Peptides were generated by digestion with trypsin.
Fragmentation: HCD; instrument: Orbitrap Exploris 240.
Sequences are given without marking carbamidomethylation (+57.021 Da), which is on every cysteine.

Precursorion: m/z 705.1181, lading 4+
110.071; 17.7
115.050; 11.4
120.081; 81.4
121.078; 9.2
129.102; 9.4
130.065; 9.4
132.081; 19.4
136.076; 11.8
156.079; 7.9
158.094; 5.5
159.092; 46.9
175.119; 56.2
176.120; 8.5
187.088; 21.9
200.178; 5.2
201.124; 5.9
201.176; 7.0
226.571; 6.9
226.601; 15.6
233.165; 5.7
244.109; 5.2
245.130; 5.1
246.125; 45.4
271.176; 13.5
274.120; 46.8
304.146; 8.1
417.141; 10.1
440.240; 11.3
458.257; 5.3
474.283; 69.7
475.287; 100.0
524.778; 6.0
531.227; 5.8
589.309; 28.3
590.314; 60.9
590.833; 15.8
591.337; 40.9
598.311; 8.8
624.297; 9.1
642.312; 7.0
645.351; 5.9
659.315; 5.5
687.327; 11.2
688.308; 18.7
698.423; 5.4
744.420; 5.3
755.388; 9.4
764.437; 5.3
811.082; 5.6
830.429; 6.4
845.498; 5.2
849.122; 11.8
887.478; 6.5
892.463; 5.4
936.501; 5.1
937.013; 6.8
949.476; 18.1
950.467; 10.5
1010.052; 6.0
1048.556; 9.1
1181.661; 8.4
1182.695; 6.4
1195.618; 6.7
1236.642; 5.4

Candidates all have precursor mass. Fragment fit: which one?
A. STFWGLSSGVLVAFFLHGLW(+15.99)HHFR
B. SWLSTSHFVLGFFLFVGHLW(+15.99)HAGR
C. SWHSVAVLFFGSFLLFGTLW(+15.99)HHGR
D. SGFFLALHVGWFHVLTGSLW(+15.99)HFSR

B
Ion types: b and y; matched: 1 for A, 15 for B, 2 for C and 2 for D.

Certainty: 0.90
Ions assigned: y1 = 175.119, y4 = 440.240, y5 = 642.312, y6 = 755.388, y7 = 892.463, y8 = 949.476, y9 = 1048.556, y9^2 = 524.778, y10 = 1195.618, y10^2 = 598.311, y14^2 = 830.429, y16^2 = 936.501, y17^2 = 1010.052, y21^3 = 811.082, b2 = 274.120, y1-NH3 = 158.094, a2 = 246.125, immonium H = 110.071, immonium F = 120.081, immonium W = 159.092